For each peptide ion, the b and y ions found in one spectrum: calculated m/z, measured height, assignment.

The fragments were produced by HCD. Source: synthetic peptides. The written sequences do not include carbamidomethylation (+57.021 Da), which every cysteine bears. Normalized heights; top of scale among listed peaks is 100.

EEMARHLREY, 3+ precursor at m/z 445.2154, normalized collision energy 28
m=182.081;h=2 [y1],
m=259.092;h=5 [b2],
m=290.658;h=1 [y4²⁺],
m=359.188;h=21 [y5²⁺],
m=377.669;h=1 [b6²⁺],
m=390.133;h=1 [b3],
m=434.211;h=1 [b7²⁺],
m=437.238;h=18 [y6²⁺],
m=467.225;h=9 [y3],
m=472.757;h=60 [y7²⁺],
m=512.261;h=2 [b8²⁺],
m=538.277;h=100 [y8²⁺],
m=576.783;h=15 [b9²⁺],
m=580.309;h=15 [y4],
m=602.798;h=29 [y9²⁺],
m=617.271;h=1 [b5],
m=717.368;h=5 [y5]

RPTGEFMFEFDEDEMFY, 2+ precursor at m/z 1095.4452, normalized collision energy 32
m=182.081;h=15 [y1],
m=254.161;h=16 [b2],
m=329.150;h=69 [y2],
m=355.209;h=2 [b3],
m=460.190;h=4 [y3],
m=483.729;h=4 [b8²⁺],
m=541.273;h=19 [b5],
m=548.250;h=21 [b9²⁺],
m=621.784;h=6 [b10²⁺],
m=679.298;h=27 [b11²⁺],
m=688.341;h=23 [b6],
m=743.819;h=11 [b12²⁺],
m=801.332;h=36 [b13²⁺],
m=819.382;h=56 [b7],
m=865.854;h=14 [b14²⁺],
m=931.374;h=3 [b15²⁺],
m=966.450;h=47 [b8],
m=1095.493;h=100 [b9],
m=1242.561;h=32 [b10],
m=1357.588;h=29 [b11],
m=1486.631;h=15 [b12],
m=1601.658;h=19 [b13],
m=1730.700;h=17 [b14]

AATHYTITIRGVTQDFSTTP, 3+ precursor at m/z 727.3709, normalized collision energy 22
m=116.071;h=100 [y1],
m=217.118;h=31 [y2],
m=318.166;h=3 [y3],
m=564.812;h=2 [b10²⁺],
m=593.322;h=8 [b11²⁺],
m=642.857;h=7 [b12²⁺],
m=693.380;h=4 [b13²⁺],
m=757.410;h=9 [b14²⁺],
m=814.923;h=69 [b15²⁺],
m=888.457;h=41 [b16²⁺],
m=931.973;h=30 [b17²⁺],
m=982.497;h=35 [b18²⁺],
m=1019.516;h=10 [y18²⁺],
m=1033.021;h=71 [b19²⁺]

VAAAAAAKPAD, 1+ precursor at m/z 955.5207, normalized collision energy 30
m=171.113;h=2 [b2],
m=242.150;h=12 [b3],
m=302.135;h=17 [y3],
m=313.187;h=27 [b4],
m=384.224;h=55 [b5],
m=430.230;h=34 [y4],
m=455.261;h=100 [b6],
m=501.267;h=9 [y5],
m=526.298;h=47 [b7],
m=572.304;h=6 [y6],
m=643.341;h=3 [y7],
m=654.393;h=14 [b8],
m=714.378;h=2 [y8],
m=751.446;h=7 [b9],
m=785.415;h=2 [y9],
m=822.483;h=4 [b10]